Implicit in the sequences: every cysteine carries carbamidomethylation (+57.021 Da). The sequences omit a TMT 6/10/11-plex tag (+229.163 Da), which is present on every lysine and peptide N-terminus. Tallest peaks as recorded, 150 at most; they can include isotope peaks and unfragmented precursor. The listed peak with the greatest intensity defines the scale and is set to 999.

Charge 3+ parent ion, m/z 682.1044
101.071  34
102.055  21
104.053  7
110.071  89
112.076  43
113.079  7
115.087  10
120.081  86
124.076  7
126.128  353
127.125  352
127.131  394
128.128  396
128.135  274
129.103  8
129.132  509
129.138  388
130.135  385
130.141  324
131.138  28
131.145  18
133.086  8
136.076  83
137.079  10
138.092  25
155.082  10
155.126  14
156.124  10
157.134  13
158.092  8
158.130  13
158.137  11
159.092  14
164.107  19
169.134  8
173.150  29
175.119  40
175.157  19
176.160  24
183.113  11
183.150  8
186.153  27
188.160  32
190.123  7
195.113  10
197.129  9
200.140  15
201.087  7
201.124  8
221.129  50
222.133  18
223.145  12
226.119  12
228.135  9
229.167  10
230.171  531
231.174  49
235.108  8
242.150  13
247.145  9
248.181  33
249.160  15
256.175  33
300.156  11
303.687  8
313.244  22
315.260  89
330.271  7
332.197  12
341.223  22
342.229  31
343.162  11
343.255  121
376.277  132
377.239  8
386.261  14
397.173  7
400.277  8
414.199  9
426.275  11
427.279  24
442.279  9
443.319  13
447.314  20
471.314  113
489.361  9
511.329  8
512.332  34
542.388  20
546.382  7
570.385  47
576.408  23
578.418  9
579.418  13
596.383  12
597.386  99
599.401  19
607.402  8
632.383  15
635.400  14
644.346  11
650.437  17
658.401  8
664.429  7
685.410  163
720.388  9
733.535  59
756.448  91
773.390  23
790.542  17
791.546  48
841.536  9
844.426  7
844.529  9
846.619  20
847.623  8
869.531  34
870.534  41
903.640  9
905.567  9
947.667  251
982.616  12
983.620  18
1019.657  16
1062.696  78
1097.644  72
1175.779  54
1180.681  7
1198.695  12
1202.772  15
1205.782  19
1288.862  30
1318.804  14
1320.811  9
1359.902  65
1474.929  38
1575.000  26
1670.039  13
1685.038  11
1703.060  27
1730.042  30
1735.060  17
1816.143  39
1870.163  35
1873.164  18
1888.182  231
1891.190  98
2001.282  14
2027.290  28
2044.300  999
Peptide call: LQVDALIDTIKK (0.99)
PTMs: only the fixed ones
Chemical formula: C85[13C]12H169N18[15N]3O25
Protein's organism: Homo sapiens
Precursor neutral mass: 2043.291 Da
Matched peaks:
  376.277 y1+
  733.535 y2+
  846.619 y3+
  947.667 y4+
  1062.696 y5+
  1175.779 y6+
  1288.862 y7+
  1359.902 y8+
  1474.929 y9+
  343.255 b1+
  471.314 b2+
  570.385 b3+
  685.410 b4+
  756.448 b5+
  869.531 b6+
  982.616 b7+
  1097.644 b8+
  1198.695 b9+
  1685.038 y11-NH3+
  1180.681 b9-H2O+
  315.260 a1+
  443.319 a2+
  542.388 a3+
  841.536 a6+
  2044.300 precursor+
  300.156 int(DAL)
  343.162 int(QVD)
  414.199 int(QVDA)
  101.071 immonium Q
  230.171 cleaved tag
  126.128 tag reporter
  127.125 tag reporter
  127.131 tag reporter
  128.128 tag reporter
  128.135 tag reporter
  129.132 tag reporter
  129.138 tag reporter
  130.135 tag reporter
  130.141 tag reporter
  131.138 tag reporter
  131.145 tag reporter
  231.174 cleaved tag isotope
  847.623 y3+ isotope

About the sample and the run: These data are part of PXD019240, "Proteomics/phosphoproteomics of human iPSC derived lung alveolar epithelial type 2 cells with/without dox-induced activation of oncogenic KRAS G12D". Organism of origin: Homo sapiens. Sample details: strain: iPSC line with NKX2-1 GFP and SFTPC tdTomato reporters; material: iPSC-derived alveolar epithelial type 2 cells; genotype: doxycycline-inducible KRAS G12D in AAVS1; extract: whole proteome; tmt mix: doxycycline vs vehicle. The protease here was trypsin. Analysis was carried out on Q Exactive HF-X. The software merged each recognised isotope cluster into one peak at charge 1.